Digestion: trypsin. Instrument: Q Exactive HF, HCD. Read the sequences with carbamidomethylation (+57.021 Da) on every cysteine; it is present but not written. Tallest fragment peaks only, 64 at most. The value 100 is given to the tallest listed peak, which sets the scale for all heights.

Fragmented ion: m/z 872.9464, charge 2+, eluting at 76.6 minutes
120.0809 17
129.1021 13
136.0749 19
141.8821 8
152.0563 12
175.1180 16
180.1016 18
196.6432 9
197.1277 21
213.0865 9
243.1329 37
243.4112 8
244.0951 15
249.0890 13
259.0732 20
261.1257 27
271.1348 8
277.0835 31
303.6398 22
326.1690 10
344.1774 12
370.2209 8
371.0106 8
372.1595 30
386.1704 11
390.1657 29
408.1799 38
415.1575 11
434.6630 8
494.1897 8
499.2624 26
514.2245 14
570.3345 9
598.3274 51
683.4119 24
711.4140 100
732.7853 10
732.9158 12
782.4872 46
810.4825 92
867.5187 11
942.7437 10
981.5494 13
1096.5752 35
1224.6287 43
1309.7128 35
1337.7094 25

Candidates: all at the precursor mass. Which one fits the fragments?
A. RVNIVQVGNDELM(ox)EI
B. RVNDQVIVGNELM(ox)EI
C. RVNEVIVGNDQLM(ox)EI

Candidate C. Number of matched b and y ions: 4 for A, 5 for B and 10 for C.

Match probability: 99%
Explained peaks: y2-H2O at 243.1329, NE internal at 244.0951, M(ox)E-CO internal at 249.0890, M(ox)E-H2O internal at 259.0732, LM(ox) internal at 261.1257, M(ox)E internal at 277.0835, b3 at 370.2209, y3-H2O at 390.1657, y3 at 408.1799, GNDQ internal at 415.1575, b4 at 499.2624, a5 at 570.3345, b5 at 598.3274, b6 at 711.4140, a7 at 782.4872, b7 at 810.4825, b9 at 981.5494, b10 at 1096.5752, b11 at 1224.6287, b12 at 1337.7094